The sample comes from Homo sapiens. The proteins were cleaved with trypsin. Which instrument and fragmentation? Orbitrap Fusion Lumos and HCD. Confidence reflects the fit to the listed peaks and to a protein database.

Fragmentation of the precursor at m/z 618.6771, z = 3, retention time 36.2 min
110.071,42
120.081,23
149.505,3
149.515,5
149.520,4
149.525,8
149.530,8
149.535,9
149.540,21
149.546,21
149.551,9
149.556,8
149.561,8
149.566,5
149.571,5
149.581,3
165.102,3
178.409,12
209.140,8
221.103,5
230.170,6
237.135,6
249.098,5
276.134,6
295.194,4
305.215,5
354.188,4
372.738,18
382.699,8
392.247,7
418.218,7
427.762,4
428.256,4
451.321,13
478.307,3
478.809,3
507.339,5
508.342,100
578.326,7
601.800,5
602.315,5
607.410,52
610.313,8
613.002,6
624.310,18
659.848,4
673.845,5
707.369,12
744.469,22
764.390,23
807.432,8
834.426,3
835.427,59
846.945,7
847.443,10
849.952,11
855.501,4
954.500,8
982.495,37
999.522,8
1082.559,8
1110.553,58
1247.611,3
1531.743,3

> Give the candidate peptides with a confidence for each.
(+304.21)-SWEGAFQHVGK(+304.21), secure

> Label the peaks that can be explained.
110.071 (imm. H) | 120.081 (imm. F) | 209.140 (internal HV-CO) | 237.135 (internal HV) | 276.134 (internal FQ) | 305.215 (whole tag) | 372.738 (y4++) | 392.247 (b1) | 428.256 (y5-NH3++) | 451.321 (y1) | 508.342 (y2) | 578.326 (b2) | 607.410 (y3) | 613.002 (precursor-NH3+++) | 624.310 (b8++) | 673.845 (b9++) | 707.369 (b3) | 744.469 (y4) | 764.390 (b4) | 807.432 (a5) | 835.427 (b5) | 855.501 (y5-NH3) | 954.500 (a6) | 982.495 (b6) | 1082.559 (a7) | 1110.553 (b7) | 1247.611 (b8)